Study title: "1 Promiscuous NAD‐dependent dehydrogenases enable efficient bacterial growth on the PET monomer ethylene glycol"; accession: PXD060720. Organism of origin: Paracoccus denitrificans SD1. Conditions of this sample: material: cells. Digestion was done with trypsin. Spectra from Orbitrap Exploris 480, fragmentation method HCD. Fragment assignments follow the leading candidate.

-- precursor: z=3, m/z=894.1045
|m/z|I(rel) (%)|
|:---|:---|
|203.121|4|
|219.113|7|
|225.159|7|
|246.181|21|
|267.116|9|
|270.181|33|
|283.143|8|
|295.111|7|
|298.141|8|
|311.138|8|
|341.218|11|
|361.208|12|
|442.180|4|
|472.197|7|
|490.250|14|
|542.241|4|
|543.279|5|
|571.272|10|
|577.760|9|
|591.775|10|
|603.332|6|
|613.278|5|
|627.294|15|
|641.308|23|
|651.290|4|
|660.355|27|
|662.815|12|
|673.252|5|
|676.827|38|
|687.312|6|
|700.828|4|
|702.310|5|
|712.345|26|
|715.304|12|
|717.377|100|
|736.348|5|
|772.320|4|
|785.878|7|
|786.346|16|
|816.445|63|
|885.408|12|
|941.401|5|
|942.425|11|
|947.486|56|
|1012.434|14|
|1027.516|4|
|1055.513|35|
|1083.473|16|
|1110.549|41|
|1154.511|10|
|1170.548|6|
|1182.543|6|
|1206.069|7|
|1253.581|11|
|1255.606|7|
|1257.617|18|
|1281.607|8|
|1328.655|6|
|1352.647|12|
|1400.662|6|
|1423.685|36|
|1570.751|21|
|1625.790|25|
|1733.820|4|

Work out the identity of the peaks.
246.181 y2; 361.208 y3; 490.250 y4; 603.332 y5; 660.355 y6; 717.377 y7; 816.445 y8; 947.486 y9; 1110.549 y10; 1257.617 y11; 1328.655 y12; 1625.790 y15; 1170.548 y21(2+); 1206.069 y22(2+); 1255.606 y23(2+); 270.181 b3; 341.218 b4; 942.425 b9; 1055.513 b10; 1281.607 b12; 641.308 b12(2+); 1352.647 b13; 676.827 b13(2+); 1423.685 b14; 712.345 b14(2+); 1570.751 b15; 785.878 b15(2+); 1733.820 b16; 1027.516 a10; 219.113 internal-AF; 267.116 internal-YM-28; 283.143 internal-FY-28; 295.111 internal-YM; 298.141 internal-PEA; 311.138 internal-FY; 442.180 internal-FYM

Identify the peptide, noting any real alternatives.
#1 AVVAGEYDHLPEAAFYMVGGIEDVK, probability 99%

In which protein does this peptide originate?
ATP synthase subunit beta (atpD, A1B8P0), residues 439 to 463.

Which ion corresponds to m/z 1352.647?
You are looking at b13 at m/z 1352.647, which corresponds to the first 13 residues (AVVAGEYDHLPEA), charge 1+.

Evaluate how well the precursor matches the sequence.
Calculation gives m/z 894.1036, hence an error of +1.0 ppm.